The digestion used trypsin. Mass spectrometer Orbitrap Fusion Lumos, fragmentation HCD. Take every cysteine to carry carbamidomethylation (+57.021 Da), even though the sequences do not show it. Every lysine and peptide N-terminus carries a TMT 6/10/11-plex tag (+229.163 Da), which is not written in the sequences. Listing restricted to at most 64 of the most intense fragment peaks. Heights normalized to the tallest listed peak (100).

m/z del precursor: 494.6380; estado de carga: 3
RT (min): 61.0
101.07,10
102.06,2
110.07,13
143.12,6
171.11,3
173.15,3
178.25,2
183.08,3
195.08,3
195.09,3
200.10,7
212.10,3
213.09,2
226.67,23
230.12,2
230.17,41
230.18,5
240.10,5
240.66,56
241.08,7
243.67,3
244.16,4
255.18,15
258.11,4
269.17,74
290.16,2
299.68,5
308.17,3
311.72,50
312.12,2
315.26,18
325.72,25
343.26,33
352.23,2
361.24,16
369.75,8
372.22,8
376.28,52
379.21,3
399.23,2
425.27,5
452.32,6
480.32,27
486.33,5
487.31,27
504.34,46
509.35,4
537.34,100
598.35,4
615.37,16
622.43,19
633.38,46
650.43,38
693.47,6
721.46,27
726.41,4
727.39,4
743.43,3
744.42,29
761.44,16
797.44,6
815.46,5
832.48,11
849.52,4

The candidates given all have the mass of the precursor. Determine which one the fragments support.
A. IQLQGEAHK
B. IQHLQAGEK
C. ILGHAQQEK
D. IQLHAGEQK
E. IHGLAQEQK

Option: E; peptide: IHGLAQEQK. The counts of b and y ions that match are 2 for A, 8 for B, 11 for C, 9 for D and 16 for E.

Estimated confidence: 99%
Fragment ions: 537.34 -> b3; 269.17 -> b3++; 240.66 -> b2++; 376.28 -> y1; 504.34 -> y2; 633.38 -> y3; 230.17 -> whole tag; 650.43 -> b4; 343.26 -> b1; 744.42 -> y4-NH3; 721.46 -> b5; 487.31 -> y2-NH3; 480.32 -> b2; 325.72 -> b4++; 622.43 -> a4; 315.26 -> a1; 761.44 -> y4; 361.24 -> b5++; 615.37 -> y3-H2O; 110.07 -> imm(H); 832.48 -> y5; 101.07 -> imm(Q); 372.22 -> y4-H2O++; 200.10 -> internal-AQ; 693.47 -> a5; 452.32 -> a2; 143.12 -> internal-GL-CO; 240.10 -> internal-QE-H2O; 425.27 -> b6++; 815.46 -> y5-NH3; 486.33 -> y2-H2O; 849.52 -> b6; 244.16 -> y2-NH3++; 509.35 -> a3; 258.11 -> internal-QE; 195.09 -> internal-HG; 379.21 -> internal-HGLA; 308.17 -> internal-HGL; 743.43 -> y4-H2O; 171.11 -> internal-GL; 102.06 -> imm(E); 230.12 -> internal-QE-CO; 352.23 -> b5-H2O++